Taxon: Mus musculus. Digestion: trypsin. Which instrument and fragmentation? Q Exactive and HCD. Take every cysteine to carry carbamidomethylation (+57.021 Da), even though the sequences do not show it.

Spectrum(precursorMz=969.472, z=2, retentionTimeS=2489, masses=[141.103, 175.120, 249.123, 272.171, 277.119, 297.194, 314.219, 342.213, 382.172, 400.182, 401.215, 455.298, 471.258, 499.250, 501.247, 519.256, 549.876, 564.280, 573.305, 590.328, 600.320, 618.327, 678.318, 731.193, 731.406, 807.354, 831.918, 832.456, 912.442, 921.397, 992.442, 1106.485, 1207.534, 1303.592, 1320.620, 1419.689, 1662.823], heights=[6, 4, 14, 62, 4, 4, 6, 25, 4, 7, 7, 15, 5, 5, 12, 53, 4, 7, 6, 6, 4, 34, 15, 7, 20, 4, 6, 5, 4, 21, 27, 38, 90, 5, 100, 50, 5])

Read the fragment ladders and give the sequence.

The precursor at m/z 969.472, charge 2+, has a neutral mass of 1936.929 Da.

The y-ion series, read from the C-terminus, with a start of 19.018 (water plus a proton):
y1 175.120: +156.102 = R
y2 272.171: +97.051 = P
y3 401.215: +129.044 = E
y4 564.280: +163.065 = Y
y5 678.318: +114.038 = N
y6 807.354: +129.036 = E
y7 921.397: +114.043 = N
y8 992.442: +71.045 = A
y9 1106.485: +114.043 = N
y10 1207.534: +101.049 = T
y11 1320.620: +113.086 = L/I
y12 1419.689: +99.069 = V
From the last y ion to the intact peptide (MH+): 518.25 = an unread stretch

The b series is read from the N-terminus and starts from a proton (1.007):
b2 277.119: +276.112 = a gap that could be E + F
b? 519.256: +242.137 = a gap that could be E + L/I, or K + N
b? 618.327: +99.071 = V
b? 731.406: +113.079 = L/I
b? 832.456: +101.050 = T

The steps fix <276.112><242.137>VLTNANENYEPR, where a mass stands for residues that they leave open. L is written for L/I.

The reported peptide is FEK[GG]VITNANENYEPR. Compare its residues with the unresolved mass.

276.112 = FE (calculated 276.111)
242.137 = K[GG] (calculated 242.138)
Peptide mass: 1936.928 Da (calculated).

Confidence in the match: very high, 99%
Peak identities: 1320.620 = y11, 1207.534 = y10, 272.171 = y2, 519.256 = b3, 1419.689 = y12, 1106.485 = y9, 618.327 = b4, 992.442 = y8, 342.213 = internal K[GG]V, 921.397 = y7, 731.406 = b5, 678.318 = y5, 455.298 = internal K[GG]VI, 249.123 = a2, 501.247 = b3-18, 564.280 = y4, 401.215 = y3, 590.328 = a4, 314.219 = internal K[GG]V-28, 1303.592 = y11-17, 471.258 = internal EK[GG]V, 832.456 = b6, 807.354 = y6, 600.320 = b4-18, 175.120 = y1, 277.119 = b2